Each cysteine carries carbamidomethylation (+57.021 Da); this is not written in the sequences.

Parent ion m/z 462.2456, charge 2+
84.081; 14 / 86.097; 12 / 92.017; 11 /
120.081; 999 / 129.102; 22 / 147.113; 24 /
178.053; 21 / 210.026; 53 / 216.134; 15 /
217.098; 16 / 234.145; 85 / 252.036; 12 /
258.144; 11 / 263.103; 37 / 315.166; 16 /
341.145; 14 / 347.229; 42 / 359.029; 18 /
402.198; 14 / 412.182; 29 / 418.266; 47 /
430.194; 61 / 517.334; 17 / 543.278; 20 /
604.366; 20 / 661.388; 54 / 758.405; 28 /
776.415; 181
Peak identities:
y1 +K 147.113
y2 +S 234.145
y3 +I 347.229
y4 +A 418.266
y5 +V 517.334
y6 +S 604.366
y7 +G 661.388
y8 +N[+0.9840] 776.415
b2 +FN[+0.9840] 263.103
y1-H2O 129.102
y2-H2O 216.134
y8-H2O 758.405
SVA internal 258.144
GSVA internal 315.166
immonium K-NH3 84.081
immonium L/I 86.097
immonium F 120.081
Call: FN[+0.9840]GSVAISK
Confidence in the match: 0.99
Modifications: deamidation on N2; Precursor error: +0.7 ppm; Explained intensity: 86%; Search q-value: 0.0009; Neutral mass: 922.477 Da; Order not fixed by the main ion series: none

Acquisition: Proteins were proteolysed with trypsin. Instrument of acquisition: Q Exactive.